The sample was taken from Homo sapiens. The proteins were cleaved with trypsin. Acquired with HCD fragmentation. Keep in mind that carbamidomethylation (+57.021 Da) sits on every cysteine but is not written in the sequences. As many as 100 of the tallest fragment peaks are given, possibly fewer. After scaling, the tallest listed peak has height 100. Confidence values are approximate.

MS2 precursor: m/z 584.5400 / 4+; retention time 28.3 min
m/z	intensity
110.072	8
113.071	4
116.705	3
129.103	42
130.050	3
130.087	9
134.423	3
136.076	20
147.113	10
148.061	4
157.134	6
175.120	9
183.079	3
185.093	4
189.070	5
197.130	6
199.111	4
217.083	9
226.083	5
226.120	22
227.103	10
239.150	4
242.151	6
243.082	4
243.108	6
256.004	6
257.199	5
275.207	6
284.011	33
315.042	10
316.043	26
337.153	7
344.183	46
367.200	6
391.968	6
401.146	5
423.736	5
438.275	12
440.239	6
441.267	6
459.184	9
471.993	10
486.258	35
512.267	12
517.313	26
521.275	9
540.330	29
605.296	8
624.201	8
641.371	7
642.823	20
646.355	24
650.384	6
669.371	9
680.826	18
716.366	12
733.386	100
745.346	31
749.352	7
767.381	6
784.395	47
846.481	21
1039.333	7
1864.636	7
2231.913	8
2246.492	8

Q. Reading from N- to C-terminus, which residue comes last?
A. Lysine, i.e. K.

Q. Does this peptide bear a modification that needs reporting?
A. No, nothing to report.

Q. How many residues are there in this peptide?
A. It has 19 residues.

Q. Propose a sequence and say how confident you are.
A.
- RRVQEDKEMGMEISENQKK	90%

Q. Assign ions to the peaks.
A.
y1-18 129.103
y1-17 130.087
y1 147.113
int(MG) 189.070
int(SE) 217.083
int(NQ) 243.108
y2-18 257.199
y2 275.207
y6(2+) 367.200
y7(2+) 423.736
int(SENQ) 459.184
b8-18(2+) 512.267
y4 517.313
b8(2+) 521.275
b4 540.330
y5 646.355
b5 669.371
b11(2+) 680.826
y6-17 716.366
y6 733.386
b12(2+) 745.346
b6-17 767.381
b6 784.395
y7 846.481

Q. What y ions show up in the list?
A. y1, y2, y4, y5, y6 and y7.

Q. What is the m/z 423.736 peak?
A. m/z 423.736 is labelled y7(2+), which refers to the last 7 residues (ISENQKK), charge 2+.

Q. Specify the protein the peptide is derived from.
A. Spermatogenesis-associated protein 13 (SPATA13, Q96N96), residues 561 to 579.